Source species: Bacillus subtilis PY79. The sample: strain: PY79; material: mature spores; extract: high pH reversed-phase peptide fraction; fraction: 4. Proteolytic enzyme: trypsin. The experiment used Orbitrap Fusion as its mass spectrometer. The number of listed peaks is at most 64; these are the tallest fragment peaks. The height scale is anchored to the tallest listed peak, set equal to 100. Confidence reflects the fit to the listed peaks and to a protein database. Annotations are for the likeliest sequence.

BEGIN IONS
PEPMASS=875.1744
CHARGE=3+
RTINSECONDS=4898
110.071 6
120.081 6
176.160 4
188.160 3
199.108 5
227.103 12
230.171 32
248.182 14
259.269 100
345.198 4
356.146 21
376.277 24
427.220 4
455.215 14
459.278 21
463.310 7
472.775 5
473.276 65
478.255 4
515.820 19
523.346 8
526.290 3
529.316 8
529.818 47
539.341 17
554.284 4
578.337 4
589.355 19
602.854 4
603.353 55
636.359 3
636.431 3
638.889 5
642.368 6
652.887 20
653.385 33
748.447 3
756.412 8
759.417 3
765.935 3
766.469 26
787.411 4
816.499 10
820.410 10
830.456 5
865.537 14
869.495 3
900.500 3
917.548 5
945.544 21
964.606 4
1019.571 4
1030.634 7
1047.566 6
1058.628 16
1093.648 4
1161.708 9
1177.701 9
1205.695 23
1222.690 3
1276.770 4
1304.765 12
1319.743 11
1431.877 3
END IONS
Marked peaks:
376.277 → y1
539.341 → y2
653.385 → y3
766.469 → y4
865.537 → y5
964.606 → y6
1093.648 → y7
1222.690 → y8
1319.743 → y9
345.198 → b1
816.499 → b3
945.544 → b4
473.276 → b4++
1058.628 → b5
529.818 → b5++
1205.695 → b6
603.353 → b6++
1304.765 → b7
652.887 → b7++
765.935 → b9++
830.456 → b10++
636.359 → y3-NH3
917.548 → a4
1030.634 → a5
1177.701 → a6
1276.770 → a7
869.495 → precursor-NH3+++
199.108 → internal PE-CO
227.103 → internal PE
356.146 → internal PEE
455.215 → internal VPEE
554.284 → internal PEEVV
120.081 → imm F
230.171 → whole tag
Best candidate: (+229.16)-DK(+229.16)NEIFVPEEVVINYK(+229.16)
Confidence in the match: high, 99%
Mods: a TMT 6/10/11-plex tag on the N-terminus, a TMT 6/10/11-plex tag on K2 and a TMT 6/10/11-plex tag on K16; Formula: C113[13C]12H198N23[15N]3O34; Calculated mass: 2622.4877 Da; Precursor mass error: +5.2 ppm; Share of listed intensity explained: 64%; Cleavages seen: 14 of 15; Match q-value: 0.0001; Protein: Uncharacterized protein YaaC (yaaC, P37526); Taxon: Bacillus subtilis; Measured neutral mass: 2622.501 Da; Residues whose order the peaks leave open: K2-N3